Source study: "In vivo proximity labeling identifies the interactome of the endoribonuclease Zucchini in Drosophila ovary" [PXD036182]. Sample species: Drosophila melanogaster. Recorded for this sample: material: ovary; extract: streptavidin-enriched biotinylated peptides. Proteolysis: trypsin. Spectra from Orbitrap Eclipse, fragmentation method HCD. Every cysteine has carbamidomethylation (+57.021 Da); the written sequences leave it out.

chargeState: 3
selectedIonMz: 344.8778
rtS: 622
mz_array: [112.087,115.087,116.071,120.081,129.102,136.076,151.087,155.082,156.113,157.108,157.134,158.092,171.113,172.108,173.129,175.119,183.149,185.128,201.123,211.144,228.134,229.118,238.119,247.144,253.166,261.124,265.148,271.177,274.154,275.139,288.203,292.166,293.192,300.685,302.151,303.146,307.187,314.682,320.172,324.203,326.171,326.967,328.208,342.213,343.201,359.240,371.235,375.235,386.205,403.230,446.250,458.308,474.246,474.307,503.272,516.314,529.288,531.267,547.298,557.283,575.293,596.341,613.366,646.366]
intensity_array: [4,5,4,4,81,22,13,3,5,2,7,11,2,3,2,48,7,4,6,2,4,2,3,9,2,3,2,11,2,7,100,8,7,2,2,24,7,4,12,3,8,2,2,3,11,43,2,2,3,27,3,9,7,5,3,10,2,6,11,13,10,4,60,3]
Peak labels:
175.119: y1 +R
288.203: y2 +L
403.230: y3 +D
516.314: y4 +L
613.366: y5 +P
307.187: y5^2
371.235: y6^2 +K
292.166: b2 +KY
157.108: y1-H2O
158.092: y1-NH3
271.177: y2-NH3
386.205: y3-NH3
596.341: y5-NH3
274.154: b2-H2O
275.139: b2-NH3
183.149: PL-CO internal
201.123: LD-CO internal
211.144: PL internal
229.118: LD internal
326.171: PLD internal
112.087: R-NH3 immonium
136.076: Y immonium
Top candidate: KYKPLDLR
Chance of being right: 0.99
Competing matches: n/a
PTMs: none
Elemental formula: C48H81N13O12
Precursor mass error: -1.2 ppm
Precursor neutral mass: 1031.612 Da
Residues the ladder does not order: K1-Y2
Likely interfering peptide: YRPGTVALR (3+, m/z 344.87): b2 320.172, y3 359.240, y4 458.308, b4 474.246, b5 575.293